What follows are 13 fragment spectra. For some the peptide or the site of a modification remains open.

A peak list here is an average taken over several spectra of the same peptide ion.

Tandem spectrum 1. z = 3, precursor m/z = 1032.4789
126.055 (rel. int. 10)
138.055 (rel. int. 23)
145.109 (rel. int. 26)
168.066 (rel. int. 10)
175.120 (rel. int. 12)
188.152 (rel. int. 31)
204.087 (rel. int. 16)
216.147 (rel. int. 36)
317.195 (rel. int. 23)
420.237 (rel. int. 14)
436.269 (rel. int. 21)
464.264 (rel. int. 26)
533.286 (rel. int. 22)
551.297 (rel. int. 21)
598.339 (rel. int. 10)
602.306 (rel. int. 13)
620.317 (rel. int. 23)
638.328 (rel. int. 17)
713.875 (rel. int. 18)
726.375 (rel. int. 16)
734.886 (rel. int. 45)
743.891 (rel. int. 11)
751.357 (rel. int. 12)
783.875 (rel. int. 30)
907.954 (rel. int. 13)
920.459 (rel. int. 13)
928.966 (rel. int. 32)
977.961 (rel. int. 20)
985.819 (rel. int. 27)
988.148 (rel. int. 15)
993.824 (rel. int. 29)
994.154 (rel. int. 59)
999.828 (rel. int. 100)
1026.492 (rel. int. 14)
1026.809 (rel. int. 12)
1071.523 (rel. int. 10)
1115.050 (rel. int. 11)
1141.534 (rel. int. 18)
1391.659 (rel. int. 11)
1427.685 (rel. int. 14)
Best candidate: [iTRAQ4plex]-ATFSSMSGLDSVSDSGEGRGS[Phospho]PLREVSR
How sure: 55%
Lower-ranked matches: [iTRAQ4plex]-ATFSSMSGLDSVSDSGEGRGSPLREVS[Phospho]R (30%)
Assigned peaks (top candidate):
  145.11 tag ion
  175.12 y_1
  188.15 a_1
  216.15 b_1
  317.20 b_2
  420.24 y_7-17^2
  436.27 a_3
  464.26 b_3
  533.29 b_4-18
  551.30 b_4
  598.34 y_11-98^2
  620.32 b_5-18
  638.33 b_5
  734.89 y_14-98^2
  751.36 b_6-18
  783.88 y_14^2
  928.97 y_18-98^2
  977.96 y_18^2
  999.83 precursor-98^3
  1026.81 precursor-17^3
  1071.52 y_21-98^2
  1115.05 y_22-98^2
  1141.53 b_10
  1391.66 y_27-98^2

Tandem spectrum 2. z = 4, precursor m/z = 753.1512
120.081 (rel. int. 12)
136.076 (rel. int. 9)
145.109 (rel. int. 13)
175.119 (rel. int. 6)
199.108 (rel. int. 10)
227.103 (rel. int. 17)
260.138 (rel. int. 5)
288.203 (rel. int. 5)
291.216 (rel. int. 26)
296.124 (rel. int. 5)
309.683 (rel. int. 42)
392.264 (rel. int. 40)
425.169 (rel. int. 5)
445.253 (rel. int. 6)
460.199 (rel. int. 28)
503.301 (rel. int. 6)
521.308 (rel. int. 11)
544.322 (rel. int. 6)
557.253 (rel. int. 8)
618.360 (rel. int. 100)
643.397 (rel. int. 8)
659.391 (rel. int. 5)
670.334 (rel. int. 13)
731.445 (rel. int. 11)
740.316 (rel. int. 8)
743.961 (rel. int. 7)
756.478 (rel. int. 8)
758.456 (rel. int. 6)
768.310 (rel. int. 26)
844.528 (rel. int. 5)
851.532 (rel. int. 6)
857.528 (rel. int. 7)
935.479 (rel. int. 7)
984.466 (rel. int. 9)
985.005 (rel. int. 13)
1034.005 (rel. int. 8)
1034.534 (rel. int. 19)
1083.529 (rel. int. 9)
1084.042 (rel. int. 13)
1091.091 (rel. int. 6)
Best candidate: [iTRAQ4plex]-DMS[Phospho]PLPESEVTLGK[iTRAQ4plex]DVVILPETK[iTRAQ4plex]
How sure: 99%
PTMs: an iTRAQ 4-plex tag on the N-terminus, phosphorylation on S3, an iTRAQ 4-plex tag on K14 and an iTRAQ 4-plex tag on K23; Molecular formula: C122[13C]9H222N28[15N]3O44PS; Theoretical neutral mass: 3008.5758 Da; Cleavages seen: 11 of 22; Source protein: Microtubule-associated protein 4 (Map4, P27546); Location: 473-495; Order not fixed by the main ion series: M2-L5, P6-L12, G13-D15
Assigned peaks:
  145.11 tag ion
  199.11 int PE-28
  227.10 int PE
  260.14 b_1
  291.22 y_1
  309.68 y_4^2
  392.26 y_2
  445.25 int GK[iTRAQ4plex]D
  460.20 b_3-98
  503.30 y_3-18
  521.31 y_3
  544.32 int GK[iTRAQ4plex]DV
  557.25 b_4-98
  618.36 y_4
  670.33 b_5-98
  731.45 y_5
  740.32 a_5
  743.96 y_11^2
  768.31 b_5
  844.53 y_6
  935.48 b_15-98^2
  984.47 b_15^2
  1034.01 b_16^2
  1091.09 b_18-98^2

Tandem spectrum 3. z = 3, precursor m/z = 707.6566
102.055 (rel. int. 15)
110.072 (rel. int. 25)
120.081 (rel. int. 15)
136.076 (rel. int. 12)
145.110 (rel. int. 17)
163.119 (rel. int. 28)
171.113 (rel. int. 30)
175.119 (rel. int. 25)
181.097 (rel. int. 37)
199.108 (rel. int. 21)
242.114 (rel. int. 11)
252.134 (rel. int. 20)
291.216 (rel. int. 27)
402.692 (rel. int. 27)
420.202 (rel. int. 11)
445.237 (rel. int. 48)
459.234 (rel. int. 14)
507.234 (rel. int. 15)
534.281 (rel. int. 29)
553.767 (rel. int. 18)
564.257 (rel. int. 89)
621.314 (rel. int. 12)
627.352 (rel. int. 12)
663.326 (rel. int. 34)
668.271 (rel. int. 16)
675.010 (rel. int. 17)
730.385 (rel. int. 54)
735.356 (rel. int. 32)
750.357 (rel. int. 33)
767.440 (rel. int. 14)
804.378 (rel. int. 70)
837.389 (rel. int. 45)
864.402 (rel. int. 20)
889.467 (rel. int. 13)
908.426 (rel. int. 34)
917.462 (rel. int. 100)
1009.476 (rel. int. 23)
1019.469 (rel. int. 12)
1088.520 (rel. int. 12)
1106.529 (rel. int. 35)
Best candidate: [iTRAQ4plex]-GFGQSNS[Phospho]LPTASSVGSGMGR
How sure: 98%
PTMs: an iTRAQ 4-plex tag on the N-terminus and phosphorylation on S7; Molecular formula: C81[13C]3H138N26[15N]O33PS; Theoretical neutral mass: 2119.9480 Da; Cleavages seen: 13 of 19; Source protein: Protein Smaug homolog 1 (Samd4a, Q8CBY1); Location: 567-586; Order not fixed by the main ion series: G1-Q4, S7-L8, G17-G19
Assigned peaks:
  120.08 Imm-F
  145.11 tag ion
  171.11 int PT-28
  175.12 y_1
  181.10 int PT-18
  199.11 int PT
  420.20 y_4
  507.23 y_5
  534.28 b_4
  553.77 y_12^2
  564.26 y_6
  621.31 b_5
  663.33 y_7
  735.36 b_6
  750.36 y_8
  804.38 b_7-98
  837.39 y_9
  908.43 y_10
  917.46 b_8-98
  1009.48 y_11
  1088.52 y_12-18
  1106.53 y_12

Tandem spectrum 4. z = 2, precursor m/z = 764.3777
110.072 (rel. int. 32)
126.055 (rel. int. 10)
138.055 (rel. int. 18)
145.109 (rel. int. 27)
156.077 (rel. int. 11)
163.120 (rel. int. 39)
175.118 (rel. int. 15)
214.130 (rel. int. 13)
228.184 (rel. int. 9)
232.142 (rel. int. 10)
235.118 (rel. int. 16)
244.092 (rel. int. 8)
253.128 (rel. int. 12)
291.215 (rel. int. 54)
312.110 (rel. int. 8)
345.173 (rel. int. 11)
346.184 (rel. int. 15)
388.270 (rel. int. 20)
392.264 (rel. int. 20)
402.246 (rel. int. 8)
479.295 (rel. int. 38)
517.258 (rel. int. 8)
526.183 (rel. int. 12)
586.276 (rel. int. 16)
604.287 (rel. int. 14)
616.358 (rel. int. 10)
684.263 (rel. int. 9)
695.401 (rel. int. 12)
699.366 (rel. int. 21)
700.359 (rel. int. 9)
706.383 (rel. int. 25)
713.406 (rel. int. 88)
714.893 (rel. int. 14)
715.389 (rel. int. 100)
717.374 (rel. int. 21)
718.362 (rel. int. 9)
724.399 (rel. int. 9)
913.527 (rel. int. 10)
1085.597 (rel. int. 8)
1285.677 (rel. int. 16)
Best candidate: [iTRAQ4plex]-S[Phospho]MTASLPHSTK[iTRAQ4plex]
How sure: 99%
PTMs: an iTRAQ 4-plex tag on the N-terminus, phosphorylation on S1 and an iTRAQ 4-plex tag on K11; Molecular formula: C56[13C]6H107N16[15N]2O22PS; Theoretical neutral mass: 1526.7408 Da; Cleavages seen: 8 of 10; Source protein: Macrophage scavenger receptor types I and II (Msr1, P30204); Location: 32-42; Order not fixed by the main ion series: T3-A4, S5-L6
Assigned peaks:
  110.07 Imm-H
  145.11 tag ion
  235.12 int PH
  291.22 y_1
  312.11 b_1
  345.17 b_2-98
  392.26 y_2
  479.30 y_3
  517.26 b_4-98
  526.18 b_3-18
  604.29 b_5-98
  616.36 y_4
  684.26 b_5-18
  695.40 y_5-18
  713.41 y_5
  715.39 precursor-98^2
  717.37 b_6-98
  913.53 y_7
  1085.60 y_9

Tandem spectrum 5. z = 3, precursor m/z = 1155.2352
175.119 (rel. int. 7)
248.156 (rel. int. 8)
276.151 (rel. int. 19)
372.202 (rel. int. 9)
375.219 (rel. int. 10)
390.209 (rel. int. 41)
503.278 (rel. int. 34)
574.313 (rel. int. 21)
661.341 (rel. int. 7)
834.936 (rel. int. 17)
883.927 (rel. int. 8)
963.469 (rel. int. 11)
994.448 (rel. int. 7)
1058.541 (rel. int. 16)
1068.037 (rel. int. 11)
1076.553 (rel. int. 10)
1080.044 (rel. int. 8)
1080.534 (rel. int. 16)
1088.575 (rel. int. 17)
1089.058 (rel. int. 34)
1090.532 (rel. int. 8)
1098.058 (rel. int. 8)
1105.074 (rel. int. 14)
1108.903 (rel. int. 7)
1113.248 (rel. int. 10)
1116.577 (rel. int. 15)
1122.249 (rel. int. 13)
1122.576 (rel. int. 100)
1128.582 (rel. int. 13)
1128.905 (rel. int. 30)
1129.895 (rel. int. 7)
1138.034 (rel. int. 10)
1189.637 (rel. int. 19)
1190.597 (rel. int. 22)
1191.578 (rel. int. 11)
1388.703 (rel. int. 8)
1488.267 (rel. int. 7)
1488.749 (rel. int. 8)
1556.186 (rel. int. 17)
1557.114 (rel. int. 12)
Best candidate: [iTRAQ4plex]-MVQASSQSLLPPAQDRPRS[Phospho]PVPSAFSDQSR
How sure: 90%
PTMs: an iTRAQ 4-plex tag on the N-terminus and phosphorylation on S19; Molecular formula: C141[13C]3H236N44[15N]O50PS; Theoretical neutral mass: 3462.6837 Da; Cleavages seen: 11 of 29; Source protein: Serine/arginine repetitive matrix protein 2 (Srrm2, Q8BTI8); Location: 2386-2415; Order not fixed by the main ion series: S6-S8, P11-D15, R16-D27, Q28-S29
Assigned peaks:
  175.12 y_1
  248.16 a_1
  276.15 b_1
  372.20 y_3-18
  375.22 b_2
  390.21 y_3
  503.28 b_3
  574.31 b_4
  661.34 b_5
  834.94 y_15-98^2
  883.93 y_15^2
  963.47 b_8
  1058.54 b_9-18
  1076.55 b_9
  1088.58 b_19-98^2
  1089.06 b_19-98^2 iso1
  1122.58 precursor-98^3
  1138.03 y_20^2
  1189.64 b_10
  1488.75 b_27-98^2

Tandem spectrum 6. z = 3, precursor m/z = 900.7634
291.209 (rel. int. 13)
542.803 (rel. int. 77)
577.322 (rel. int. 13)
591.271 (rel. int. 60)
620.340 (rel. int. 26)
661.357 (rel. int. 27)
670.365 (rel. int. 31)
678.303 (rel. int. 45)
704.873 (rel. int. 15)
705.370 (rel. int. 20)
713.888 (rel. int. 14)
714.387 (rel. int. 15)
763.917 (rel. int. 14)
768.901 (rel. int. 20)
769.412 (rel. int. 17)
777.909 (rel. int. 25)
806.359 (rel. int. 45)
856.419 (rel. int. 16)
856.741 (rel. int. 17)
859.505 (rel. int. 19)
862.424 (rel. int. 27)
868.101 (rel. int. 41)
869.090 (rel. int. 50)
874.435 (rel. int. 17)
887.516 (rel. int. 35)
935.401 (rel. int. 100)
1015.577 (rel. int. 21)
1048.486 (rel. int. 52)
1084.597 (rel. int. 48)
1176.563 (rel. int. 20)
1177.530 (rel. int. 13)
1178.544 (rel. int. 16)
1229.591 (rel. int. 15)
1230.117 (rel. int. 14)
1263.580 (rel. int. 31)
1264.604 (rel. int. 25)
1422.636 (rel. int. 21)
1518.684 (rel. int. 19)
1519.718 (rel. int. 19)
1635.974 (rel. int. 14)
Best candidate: [iTRAQ4plex]-TARPFGIQS[Phospho]PGTSQIEQSPMMGR
How sure: 90%
PTMs: an iTRAQ 4-plex tag on the N-terminus and phosphorylation on S9; Molecular formula: C108[13C]3H183N33[15N]O38PS2; Theoretical neutral mass: 2699.2683 Da; Cleavages seen: 9 of 22; Source protein: Synaptopodin (Synpo, Q8CC35); Location: 471-493; Order not fixed by the main ion series: T1-I7, P10-T12, S13-Q14, P19-R23
Assigned peaks:
  542.80 b_9-98^2
  591.27 y_5
  670.37 b_12-98^2
  678.30 y_6
  777.91 b_14-98^2
  806.36 y_7
  868.10 precursor-98^3
  874.44 b_15-18^2
  887.52 b_7
  935.40 y_8
  1015.58 b_8
  1048.49 y_9
  1084.60 b_9-98
  1263.58 y_11
  1264.60 y_11 iso1
  1518.68 y_14

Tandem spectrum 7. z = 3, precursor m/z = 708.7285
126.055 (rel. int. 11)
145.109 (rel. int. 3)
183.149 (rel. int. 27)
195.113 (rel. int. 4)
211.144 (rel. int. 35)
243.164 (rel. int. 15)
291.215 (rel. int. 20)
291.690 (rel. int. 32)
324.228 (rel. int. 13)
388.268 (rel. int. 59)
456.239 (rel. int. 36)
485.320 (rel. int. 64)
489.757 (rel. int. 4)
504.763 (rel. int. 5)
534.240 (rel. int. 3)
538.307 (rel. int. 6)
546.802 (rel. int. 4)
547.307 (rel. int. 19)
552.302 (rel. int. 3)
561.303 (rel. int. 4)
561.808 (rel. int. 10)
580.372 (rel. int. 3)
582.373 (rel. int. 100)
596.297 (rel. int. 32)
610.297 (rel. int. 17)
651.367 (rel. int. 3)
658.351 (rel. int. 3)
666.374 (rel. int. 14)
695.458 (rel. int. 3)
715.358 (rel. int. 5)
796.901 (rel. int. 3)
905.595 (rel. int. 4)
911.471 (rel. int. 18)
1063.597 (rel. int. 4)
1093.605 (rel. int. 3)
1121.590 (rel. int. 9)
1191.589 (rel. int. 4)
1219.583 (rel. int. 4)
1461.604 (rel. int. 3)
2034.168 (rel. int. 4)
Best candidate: [iTRAQ4plex]-LDERPSS[Phospho]PIPLLPPPK[iTRAQ4plex]
How sure: 85%
Lower-ranked matches: [iTRAQ4plex]-LDERPS[Phospho]SPIPLLPPPK[iTRAQ4plex] (15%)
PTMs: an iTRAQ 4-plex tag on the N-terminus, phosphorylation on S7 and an iTRAQ 4-plex tag on K16; Molecular formula: C89[13C]6H159N22[15N]2O28P; Theoretical neutral mass: 2123.1635 Da; Cleavages seen: 6 of 15; Source protein: Histone-lysine N-methyltransferase SETD1A (Setd1a, E9PYH6); Location: 1154-1169; Order not fixed by the main ion series: L1-I9, P10-L11
Assigned peaks (top candidate):
  145.11 tag ion
  183.15 int PI-28
  195.11 int PP
  211.14 int PI
  243.16 y_3^2
  291.22 y_1
  291.69 y_4^2
  324.23 int IPL
  388.27 y_2
  456.24 b_7-98^2
  485.32 y_3
  504.76 b_8-98^2
  561.30 b_9-98^2
  582.37 y_4
  610.30 b_9^2
  666.37 b_11-98^2
  695.46 y_5
  715.36 b_11^2
  905.60 y_7
  911.47 b_7-98
  1191.59 a_9
  1219.58 b_9

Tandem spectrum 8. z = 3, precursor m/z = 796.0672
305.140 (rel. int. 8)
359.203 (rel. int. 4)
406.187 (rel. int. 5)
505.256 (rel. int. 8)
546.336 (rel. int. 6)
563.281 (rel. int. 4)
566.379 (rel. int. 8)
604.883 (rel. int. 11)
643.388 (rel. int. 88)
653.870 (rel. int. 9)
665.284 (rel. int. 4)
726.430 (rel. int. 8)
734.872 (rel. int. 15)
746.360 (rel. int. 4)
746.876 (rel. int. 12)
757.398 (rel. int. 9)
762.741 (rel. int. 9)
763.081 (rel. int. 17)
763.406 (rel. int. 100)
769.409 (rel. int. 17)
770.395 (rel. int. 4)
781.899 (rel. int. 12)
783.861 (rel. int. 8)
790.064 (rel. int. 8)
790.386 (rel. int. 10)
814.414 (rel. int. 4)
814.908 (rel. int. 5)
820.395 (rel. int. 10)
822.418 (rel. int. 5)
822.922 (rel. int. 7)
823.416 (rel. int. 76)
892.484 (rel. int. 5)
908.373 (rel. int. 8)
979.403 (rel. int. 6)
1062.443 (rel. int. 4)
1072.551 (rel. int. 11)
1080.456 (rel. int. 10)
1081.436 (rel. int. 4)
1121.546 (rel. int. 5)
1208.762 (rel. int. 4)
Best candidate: [iTRAQ4plex]-C[Carbamidomethyl]TVC[Carbamidomethyl]NEATPIK[iTRAQ4plex]T[Phospho]PPTGK[iTRAQ4plex]
How sure: 99%
PTMs: an iTRAQ 4-plex tag on the N-terminus, carbamidomethylation on C1, carbamidomethylation on C4, an iTRAQ 4-plex tag on K11, phosphorylation on T12 and an iTRAQ 4-plex tag on K17; Molecular formula: C90[13C]9H169N25[15N]3O33PS2; Theoretical neutral mass: 2385.1799 Da; Cleavages seen: 10 of 16; Source protein: Type 2 phosphatidylinositol 4,5-bisphosphate 4-phosphatase (Pip4p2, Q9CZX7); Location: 78-94; Order not fixed by the main ion series: N5-E6, P9-K11, P14-K17
Assigned peaks:
  305.14 b_1
  406.19 b_2
  505.26 b_3
  546.34 y_4
  604.88 y_9-98^2
  643.39 y_5
  653.87 y_9^2
  665.28 b_4
  726.43 y_6-98
  763.41 precursor-98^3
  781.90 b_11^2
  790.06 precursor-18^3
  790.39 precursor-17^3
  823.42 b_12-98^2
  892.48 y_14-98^2
  908.37 b_6
  979.40 b_7
  1062.44 b_8-18
  1080.46 b_8
  1208.76 y_9-98

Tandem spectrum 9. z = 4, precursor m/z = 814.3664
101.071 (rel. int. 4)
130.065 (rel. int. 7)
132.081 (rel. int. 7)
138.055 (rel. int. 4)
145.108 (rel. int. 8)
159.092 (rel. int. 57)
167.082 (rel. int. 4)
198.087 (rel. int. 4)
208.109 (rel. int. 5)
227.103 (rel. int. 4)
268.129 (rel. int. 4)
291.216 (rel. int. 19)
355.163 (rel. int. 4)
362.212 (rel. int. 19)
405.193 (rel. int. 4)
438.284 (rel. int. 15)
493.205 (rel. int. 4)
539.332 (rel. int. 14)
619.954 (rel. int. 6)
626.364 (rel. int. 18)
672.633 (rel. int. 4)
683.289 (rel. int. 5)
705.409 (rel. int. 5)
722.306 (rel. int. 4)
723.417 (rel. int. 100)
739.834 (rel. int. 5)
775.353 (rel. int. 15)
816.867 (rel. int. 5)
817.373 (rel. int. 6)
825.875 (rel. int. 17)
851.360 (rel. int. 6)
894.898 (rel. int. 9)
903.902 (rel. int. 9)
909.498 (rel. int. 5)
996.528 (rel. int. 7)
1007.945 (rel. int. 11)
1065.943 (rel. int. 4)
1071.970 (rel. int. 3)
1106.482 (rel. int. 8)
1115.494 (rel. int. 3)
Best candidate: [iTRAQ4plex]-MESTEENEDRLATSS[Phospho]PEQSWPSTFK[iTRAQ4plex]
How sure: 75%
Lower-ranked matches: [iTRAQ4plex]-MESTEENEDRLATS[Phospho]SPEQSWPSTFK[iTRAQ4plex] (15%); [iTRAQ4plex]-MESTEENEDRLAT[Phospho]SSPEQSWPSTFK[iTRAQ4plex] (5%)
Source protein: Protein PML (Pml, Q60953); Location: 501-525
Assigned peaks (top candidate):
  101.07 Imm-Q
  145.11 tag ion
  159.09 Imm-W
  227.10 int PE
  291.22 y_1
  355.16 int PEQ
  362.21 y_5^2
  405.19 b_2
  438.28 y_2
  539.33 y_3
  626.36 y_4
  683.29 b_10^2
  705.41 y_5-18
  723.42 y_5
  739.83 b_11^2
  775.35 b_12^2
  816.87 b_13-18^2
  817.37 b_13-18^2 iso1
  825.88 b_13^2
  851.36 b_6
  903.90 b_15-98^2
  909.50 y_6
  996.53 y_7
  1065.94 b_17^2

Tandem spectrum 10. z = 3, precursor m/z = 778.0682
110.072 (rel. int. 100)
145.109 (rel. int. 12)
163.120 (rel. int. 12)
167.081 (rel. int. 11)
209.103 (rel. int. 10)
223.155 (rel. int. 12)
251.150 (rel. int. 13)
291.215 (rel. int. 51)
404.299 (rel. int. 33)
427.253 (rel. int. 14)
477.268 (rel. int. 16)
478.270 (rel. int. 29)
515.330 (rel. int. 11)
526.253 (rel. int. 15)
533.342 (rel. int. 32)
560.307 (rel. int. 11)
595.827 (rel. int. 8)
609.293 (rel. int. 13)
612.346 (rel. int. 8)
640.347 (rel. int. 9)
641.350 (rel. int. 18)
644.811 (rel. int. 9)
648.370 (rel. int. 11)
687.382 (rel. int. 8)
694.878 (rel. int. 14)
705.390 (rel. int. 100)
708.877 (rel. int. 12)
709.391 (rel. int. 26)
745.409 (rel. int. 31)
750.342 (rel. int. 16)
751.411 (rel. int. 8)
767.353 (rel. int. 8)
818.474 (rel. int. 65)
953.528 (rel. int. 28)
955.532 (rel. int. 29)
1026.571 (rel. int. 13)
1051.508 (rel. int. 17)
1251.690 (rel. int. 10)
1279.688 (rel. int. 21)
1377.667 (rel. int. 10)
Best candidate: [iTRAQ4plex]-RGS[Phospho]LELGNPSAAHLGDELK[iTRAQ4plex]
How sure: 99%
PTMs: an iTRAQ 4-plex tag on the N-terminus, phosphorylation on S3 and an iTRAQ 4-plex tag on K19; Molecular formula: C91[13C]6H163N28[15N]2O34P; Theoretical neutral mass: 2331.1828 Da; Cleavages seen: 10 of 18; Source protein: Supervillin (Svil, Q8K4L3); Location: 958-976; Order not fixed by the main ion series: R1-E5, L6-N8, P9-A11
Assigned peaks:
  110.07 Imm-H
  145.11 tag ion
  209.10 int AH
  223.16 int HL-28
  251.15 int HL
  291.22 y_1
  404.30 y_2
  427.25 b_3-98
  477.27 b_8-98^2
  478.27 y_7^2
  515.33 y_3-18
  526.25 b_8^2
  533.34 y_3
  609.29 b_10-18^2
  640.35 b_12-98^2
  641.35 y_11^2
  644.81 b_11-18^2
  648.37 y_4
  687.38 y_5-18
  705.39 y_5
  708.88 b_13-98^2
  745.41 precursor-98^3
  767.35 b_5
  818.47 y_6
  953.53 b_8-98
  955.53 y_7
  1026.57 y_8
  1051.51 b_8
  1279.69 b_12-98
  1377.67 b_12

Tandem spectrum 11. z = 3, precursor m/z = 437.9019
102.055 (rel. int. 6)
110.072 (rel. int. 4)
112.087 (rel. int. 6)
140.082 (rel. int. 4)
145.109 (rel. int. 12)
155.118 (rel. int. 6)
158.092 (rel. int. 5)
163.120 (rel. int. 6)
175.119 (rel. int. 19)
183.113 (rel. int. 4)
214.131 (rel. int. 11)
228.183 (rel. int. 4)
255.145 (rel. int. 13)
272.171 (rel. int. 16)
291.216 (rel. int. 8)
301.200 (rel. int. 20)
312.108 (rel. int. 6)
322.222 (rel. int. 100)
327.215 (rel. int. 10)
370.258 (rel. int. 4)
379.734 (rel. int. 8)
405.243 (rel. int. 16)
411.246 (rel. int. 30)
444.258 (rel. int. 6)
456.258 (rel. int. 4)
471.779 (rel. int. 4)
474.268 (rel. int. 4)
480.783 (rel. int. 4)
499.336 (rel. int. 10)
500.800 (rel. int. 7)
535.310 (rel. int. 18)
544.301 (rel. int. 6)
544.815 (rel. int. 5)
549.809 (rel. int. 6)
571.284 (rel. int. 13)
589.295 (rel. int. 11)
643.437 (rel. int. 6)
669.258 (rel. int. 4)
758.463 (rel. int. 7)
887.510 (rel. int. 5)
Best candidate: [iTRAQ4plex]-S[Phospho]LEDVK[iTRAQ4plex]PR
How sure: 99%
PTMs: an iTRAQ 4-plex tag on the N-terminus, phosphorylation on S1 and an iTRAQ 4-plex tag on K6; Molecular formula: C48[13C]6H95N14[15N]2O19P; Theoretical neutral mass: 1310.6839 Da; Cleavages seen: 6 of 7; Source protein: Protein PRRC2C (Prrc2c, Q3TLH4); Location: 853-860; Order not fixed by the main ion series: V5-K6
Assigned peaks:
  102.06 Imm-E
  112.09 Imm-R-17
  145.11 tag ion
  158.09 y_1-17
  175.12 y_1
  255.15 y_2-17
  272.17 y_2
  312.11 b_1
  322.22 y_4^2
  327.22 b_2-98
  370.26 int K[iTRAQ4plex]P
  379.73 y_5^2
  405.24 precursor-98^3
  444.26 y_6^2
  456.26 b_3-98
  471.78 b_6-98^2
  500.80 y_7^2
  571.28 b_4-98
  643.44 y_4
  669.26 b_4
  758.46 y_5
  887.51 y_6

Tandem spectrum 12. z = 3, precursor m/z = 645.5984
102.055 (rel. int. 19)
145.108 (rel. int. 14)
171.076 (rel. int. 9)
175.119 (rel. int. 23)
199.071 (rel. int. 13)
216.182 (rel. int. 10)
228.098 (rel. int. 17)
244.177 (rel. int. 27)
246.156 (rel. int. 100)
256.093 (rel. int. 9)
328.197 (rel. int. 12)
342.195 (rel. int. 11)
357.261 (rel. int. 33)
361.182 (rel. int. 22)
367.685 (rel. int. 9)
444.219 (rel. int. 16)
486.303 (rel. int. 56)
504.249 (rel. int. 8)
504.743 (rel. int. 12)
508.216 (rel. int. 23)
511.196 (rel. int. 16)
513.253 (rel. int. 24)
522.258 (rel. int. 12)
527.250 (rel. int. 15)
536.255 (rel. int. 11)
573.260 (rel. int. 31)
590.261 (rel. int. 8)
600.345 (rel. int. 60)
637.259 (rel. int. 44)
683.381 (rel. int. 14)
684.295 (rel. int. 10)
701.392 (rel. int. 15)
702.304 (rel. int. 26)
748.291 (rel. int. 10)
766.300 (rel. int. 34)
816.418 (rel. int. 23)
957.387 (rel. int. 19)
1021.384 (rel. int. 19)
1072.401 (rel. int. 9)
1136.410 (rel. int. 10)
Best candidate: [iTRAQ4plex]-VIENTDGS[Phospho]EEEM[Oxidation]DAR
How sure: 99%
PTMs: an iTRAQ 4-plex tag on the N-terminus, phosphorylation on S8 and oxidation on M12; Molecular formula: C70[13C]3H120N20[15N]O36PS; Theoretical neutral mass: 1933.7734 Da; Cleavages seen: 12 of 14; Source protein: Myosin-11 (Myh11, O08638); Location: 1947-1961; Order not fixed by the main ion series: G7-E9
Assigned peaks:
  102.06 Imm-E
  145.11 tag ion
  175.12 y_1
  216.18 a_1
  244.18 b_1
  246.16 y_2
  357.26 b_2
  361.18 y_3
  444.22 y_4-64
  486.30 b_3
  508.22 y_4
  511.20 y_9-98^2
  573.26 y_5-64
  600.35 b_4
  637.26 y_5
  683.38 b_5-18
  701.39 b_5
  702.30 y_6-64
  748.29 y_6-18
  766.30 y_6
  816.42 b_6
  1021.38 y_9-98
  1136.41 y_10-98

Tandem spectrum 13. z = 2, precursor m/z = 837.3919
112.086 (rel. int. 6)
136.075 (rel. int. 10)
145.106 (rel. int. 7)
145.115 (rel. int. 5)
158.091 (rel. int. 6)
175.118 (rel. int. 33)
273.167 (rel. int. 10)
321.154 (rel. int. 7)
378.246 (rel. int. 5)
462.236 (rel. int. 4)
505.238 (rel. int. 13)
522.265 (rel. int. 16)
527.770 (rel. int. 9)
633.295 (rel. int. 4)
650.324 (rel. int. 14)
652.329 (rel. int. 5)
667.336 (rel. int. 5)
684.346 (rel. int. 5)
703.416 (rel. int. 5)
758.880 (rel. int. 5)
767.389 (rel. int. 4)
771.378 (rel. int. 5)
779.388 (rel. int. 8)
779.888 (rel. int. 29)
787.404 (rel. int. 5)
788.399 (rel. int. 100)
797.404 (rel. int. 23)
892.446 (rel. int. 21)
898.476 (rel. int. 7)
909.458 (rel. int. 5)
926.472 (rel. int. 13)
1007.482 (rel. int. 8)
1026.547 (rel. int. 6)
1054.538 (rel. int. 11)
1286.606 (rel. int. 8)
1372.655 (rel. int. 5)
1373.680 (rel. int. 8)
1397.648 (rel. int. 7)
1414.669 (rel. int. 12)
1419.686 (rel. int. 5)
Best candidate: [iTRAQ4plex]-QAS[Phospho]RDLEQPSYR
How sure: 99%
PTMs: an iTRAQ 4-plex tag on the N-terminus and phosphorylation on S3; Molecular formula: C64[13C]3H109N21[15N]O26P; Theoretical neutral mass: 1672.7692 Da; Cleavages seen: 6 of 11; Source protein: Tight junction protein 1 (Tjp1, P39447); Location: 1049-1060; Order not fixed by the main ion series: A2-R4, L6-E7, P9-Y11
Assigned peaks:
  112.09 Imm-R-17
  136.08 Imm-Y
  145.11 tag ion
  158.09 y_1-17
  175.12 y_1
  273.17 b_1
  321.15 y_2-17
  505.24 y_4-17
  522.27 y_4
  527.77 b_8-98^2
  633.30 y_5-17
  650.32 y_5
  684.35 b_5-98
  788.40 precursor-98^2
  892.45 y_7
  926.47 b_7-98
  1007.48 y_8
  1054.54 b_8-98

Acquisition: The sample was taken from Mus musculus. Acquired with HCD fragmentation.